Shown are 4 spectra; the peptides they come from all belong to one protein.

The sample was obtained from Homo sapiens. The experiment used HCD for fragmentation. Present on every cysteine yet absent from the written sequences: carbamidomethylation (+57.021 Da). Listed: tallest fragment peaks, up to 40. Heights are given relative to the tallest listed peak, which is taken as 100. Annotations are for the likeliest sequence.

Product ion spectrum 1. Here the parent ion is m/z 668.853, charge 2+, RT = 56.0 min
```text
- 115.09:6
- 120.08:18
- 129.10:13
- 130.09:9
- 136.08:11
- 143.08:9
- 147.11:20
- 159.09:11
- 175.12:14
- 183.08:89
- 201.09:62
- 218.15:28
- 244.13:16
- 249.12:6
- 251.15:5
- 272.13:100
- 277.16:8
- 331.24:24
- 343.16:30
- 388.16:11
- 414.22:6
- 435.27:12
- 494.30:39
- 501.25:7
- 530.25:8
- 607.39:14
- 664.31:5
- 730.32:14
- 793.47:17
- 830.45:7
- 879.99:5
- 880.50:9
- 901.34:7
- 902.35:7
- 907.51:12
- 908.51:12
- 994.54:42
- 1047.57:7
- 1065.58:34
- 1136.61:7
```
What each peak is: 147.11 y(1) | 218.15 y(2) | 331.24 y(3) | 494.30 y(4) | 607.39 y(5) | 793.47 y(6) | 907.51 y(7) | 994.54 y(8) | 1065.58 y(9) | 1136.61 y(10) | 201.09 b(2) | 272.13 b(3) | 343.16 b(4) | 730.32 b(7) | 129.10 y(1)-H2O | 130.09 y(1)-NH3 | 1047.57 y(9)-H2O | 183.08 b(2)-H2O | 244.13 a(3) | 115.09 int. AA-CO | 143.08 int. AA | 277.16 int. LY | 388.16 int. SNW | 414.22 int. NWL | 501.25 int. SNWL | 136.08 imm(Y) | 159.09 imm(W) | 908.51 y(7) isotope
Possible peptides:
- (+42.01)-SAAASNWLYLAK: 0.99

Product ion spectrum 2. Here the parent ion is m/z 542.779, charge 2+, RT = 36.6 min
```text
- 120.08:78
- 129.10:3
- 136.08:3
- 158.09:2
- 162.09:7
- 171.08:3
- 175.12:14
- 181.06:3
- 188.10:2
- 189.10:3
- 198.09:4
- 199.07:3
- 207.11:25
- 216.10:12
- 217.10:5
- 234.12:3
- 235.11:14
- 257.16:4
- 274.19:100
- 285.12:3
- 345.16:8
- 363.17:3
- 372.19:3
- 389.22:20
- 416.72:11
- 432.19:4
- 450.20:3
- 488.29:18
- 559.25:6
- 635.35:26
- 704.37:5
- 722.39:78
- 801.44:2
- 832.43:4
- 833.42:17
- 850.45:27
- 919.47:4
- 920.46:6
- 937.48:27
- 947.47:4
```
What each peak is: 175.12 y(1) | 274.19 y(2) | 389.22 y(3) | 488.29 y(4) | 635.35 y(5) | 722.39 y(6) | 850.45 y(7) | 937.48 y(8) | 235.11 b(2) | 363.17 b(3) | 450.20 b(4) | 158.09 y(1)-NH3 | 257.16 y(2)-NH3 | 372.19 y(3)-NH3 | 704.37 y(6)-H2O | 832.43 y(7)-H2O | 833.42 y(7)-NH3 | 416.72 y(7)-H2O++ | 919.47 y(8)-H2O | 920.46 y(8)-NH3 | 217.10 b(2)-H2O | 345.16 b(3)-H2O | 432.19 b(4)-H2O | 207.11 a(2) | 188.10 int. SQ-CO | 198.09 int. SQ-H2O | 216.10 int. SQ | 120.08 imm(F)
Possible peptides:
- FSQSFVDVR: 0.99

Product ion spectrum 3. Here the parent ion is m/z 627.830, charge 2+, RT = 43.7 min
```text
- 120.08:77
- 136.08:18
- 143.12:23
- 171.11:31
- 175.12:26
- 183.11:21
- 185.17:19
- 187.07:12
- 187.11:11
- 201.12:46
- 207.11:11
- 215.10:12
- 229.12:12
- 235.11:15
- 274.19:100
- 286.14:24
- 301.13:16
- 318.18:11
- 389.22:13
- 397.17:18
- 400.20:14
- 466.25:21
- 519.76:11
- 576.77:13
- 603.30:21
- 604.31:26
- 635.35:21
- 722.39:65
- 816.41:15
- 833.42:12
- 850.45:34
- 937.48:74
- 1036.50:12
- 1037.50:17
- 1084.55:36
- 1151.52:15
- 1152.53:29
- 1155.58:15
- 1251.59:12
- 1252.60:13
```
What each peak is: 175.12 y(1) | 274.19 y(2) | 389.22 y(3) | 635.35 y(5) | 722.39 y(6) | 850.45 y(7) | 937.48 y(8) | 1084.55 y(9) | 1155.58 y(10) | 171.11 b(2) | 318.18 b(3) | 833.42 y(7)-NH3 | 143.12 a(2) | 187.11 int. VD-CO | 207.11 int. FS-CO | 215.10 int. VD | 235.11 int. FS | 120.08 imm(F)
Possible peptides:
- VAFSQSFVDVR: 0.99

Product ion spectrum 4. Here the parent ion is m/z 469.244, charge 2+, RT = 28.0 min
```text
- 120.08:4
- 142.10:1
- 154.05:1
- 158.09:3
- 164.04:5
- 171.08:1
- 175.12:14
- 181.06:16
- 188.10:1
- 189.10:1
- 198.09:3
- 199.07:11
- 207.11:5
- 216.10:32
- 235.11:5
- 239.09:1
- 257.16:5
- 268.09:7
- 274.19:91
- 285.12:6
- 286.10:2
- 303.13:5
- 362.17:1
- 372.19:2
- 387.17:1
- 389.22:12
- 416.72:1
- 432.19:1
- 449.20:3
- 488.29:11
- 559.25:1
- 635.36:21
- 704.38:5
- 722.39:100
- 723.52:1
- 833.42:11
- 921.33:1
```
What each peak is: 175.12 y(1) | 274.19 y(2) | 389.22 y(3) | 488.29 y(4) | 635.36 y(5) | 722.39 y(6) | 216.10 b(2) | 303.13 b(3) | 158.09 y(1)-NH3 | 257.16 y(2)-NH3 | 372.19 y(3)-NH3 | 704.38 y(6)-H2O | 833.42 y(7)-NH3 | 416.72 y(7)-H2O++ | 198.09 b(2)-H2O | 199.07 b(2)-NH3 | 285.12 b(3)-H2O | 286.10 b(3)-NH3 | 432.19 b(4)-H2O | 188.10 a(2) | 207.11 int. SF-CO | 235.11 int. SF | 362.17 int. FVD | 449.20 int. SFVD | 120.08 imm(F)
Possible peptides:
- SQSFVDVR: 0.99

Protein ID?
Protein Wnt-4 (WNT4, P56705).

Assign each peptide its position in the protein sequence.
SAAASNWLYLAK (19-30), VAFSQSFVDVR (163-173), FSQSFVDVR (165-173), SQSFVDVR (166-173).

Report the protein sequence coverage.
23/351 residues (7%).